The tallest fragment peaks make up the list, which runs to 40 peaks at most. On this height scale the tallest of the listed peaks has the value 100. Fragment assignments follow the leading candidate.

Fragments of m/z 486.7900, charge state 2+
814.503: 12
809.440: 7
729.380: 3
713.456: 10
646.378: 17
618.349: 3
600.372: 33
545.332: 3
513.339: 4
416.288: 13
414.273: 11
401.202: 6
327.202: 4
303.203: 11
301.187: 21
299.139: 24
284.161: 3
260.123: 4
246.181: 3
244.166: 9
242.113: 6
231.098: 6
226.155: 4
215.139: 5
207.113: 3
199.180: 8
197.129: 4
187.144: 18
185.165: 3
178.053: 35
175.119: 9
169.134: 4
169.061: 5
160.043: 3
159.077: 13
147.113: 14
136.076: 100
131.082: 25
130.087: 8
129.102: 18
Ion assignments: 147.113 y1, 244.166 y2, 301.187 y3, 414.273 y4, 513.339 y5, 600.372 y6, 713.456 y7, 814.503 y8, 159.077 b2, 260.123 b3, 129.102 y1-H2O, 130.087 y1-NH3, 226.155 y2-H2O, 284.161 y3-NH3, 242.113 b3-H2O, 131.082 a2
Interpretation: SATLSVIGPK, probability 99%
Formula: C43H77N11O14
Calculated mass: 971.5651 Da
Error: +0.3 ppm
Explained intensity: 40%
Backbone bonds with an ion: 8 of 9
Specificity: one end was not made by the enzyme

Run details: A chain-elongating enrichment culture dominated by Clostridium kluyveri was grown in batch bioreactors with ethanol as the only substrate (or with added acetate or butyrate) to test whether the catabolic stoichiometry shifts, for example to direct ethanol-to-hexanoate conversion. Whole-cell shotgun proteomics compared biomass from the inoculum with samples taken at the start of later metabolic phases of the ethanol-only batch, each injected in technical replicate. The sample: organism: Clostridium kluyveri-dominated enrichment culture; material: cell pellet; medium: mineral medium. The protease here was trypsin. Instrument = Q Exactive; fragmentation = HCD.